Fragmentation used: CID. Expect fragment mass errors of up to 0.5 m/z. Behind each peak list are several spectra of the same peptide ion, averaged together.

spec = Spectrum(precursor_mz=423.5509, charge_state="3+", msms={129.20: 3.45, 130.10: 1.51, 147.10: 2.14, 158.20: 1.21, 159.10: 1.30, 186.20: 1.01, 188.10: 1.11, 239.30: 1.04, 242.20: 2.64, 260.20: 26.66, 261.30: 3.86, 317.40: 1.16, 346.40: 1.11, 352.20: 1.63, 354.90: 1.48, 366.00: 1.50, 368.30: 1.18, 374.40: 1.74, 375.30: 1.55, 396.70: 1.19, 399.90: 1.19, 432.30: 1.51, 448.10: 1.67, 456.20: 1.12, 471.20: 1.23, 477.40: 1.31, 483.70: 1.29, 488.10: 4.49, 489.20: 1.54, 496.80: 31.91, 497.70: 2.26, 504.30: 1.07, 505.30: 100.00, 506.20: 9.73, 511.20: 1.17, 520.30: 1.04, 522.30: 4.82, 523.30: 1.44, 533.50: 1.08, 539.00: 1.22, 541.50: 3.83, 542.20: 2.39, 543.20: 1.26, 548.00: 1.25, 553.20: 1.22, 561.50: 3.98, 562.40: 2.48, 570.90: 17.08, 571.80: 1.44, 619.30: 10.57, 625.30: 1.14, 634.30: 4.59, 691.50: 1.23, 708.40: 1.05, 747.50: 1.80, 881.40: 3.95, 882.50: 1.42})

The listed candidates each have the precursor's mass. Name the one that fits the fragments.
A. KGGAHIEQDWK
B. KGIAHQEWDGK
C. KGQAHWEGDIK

C fits best. b and y ion matches: 6 for A, 9 for B and 16 for C.

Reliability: 0.99
Peak identities: {"129.20": "y1-H2O", "147.10": "y1", "242.20": "y2-H2O", "260.20": "y2", "505.30": "b9++", "522.30": "b5", "523.30": "b5 13C", "542.20": "y9++", "570.90": "y10++"}